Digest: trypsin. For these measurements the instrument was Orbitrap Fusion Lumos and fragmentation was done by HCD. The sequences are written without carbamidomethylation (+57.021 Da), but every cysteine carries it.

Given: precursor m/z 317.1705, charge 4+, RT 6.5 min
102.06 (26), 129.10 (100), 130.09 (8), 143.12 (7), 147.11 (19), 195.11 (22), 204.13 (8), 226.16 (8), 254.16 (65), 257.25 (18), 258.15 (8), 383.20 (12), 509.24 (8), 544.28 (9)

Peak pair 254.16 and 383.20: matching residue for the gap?
Between the peaks lies a gap of 129.04, matching glutamate (E), for which the residue mass is 129.04.

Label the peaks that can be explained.
147.11 [y1] | 204.13 [y2] | 544.28 [y5] | 254.16 [b2] | 383.20 [b3] | 129.10 [y1-H2O] | 130.09 [y1-NH3] | 102.06 [imm. E]

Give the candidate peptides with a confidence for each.
RPENPKPQDGK, confident, 99%

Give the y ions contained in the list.
y1, y2 and y5.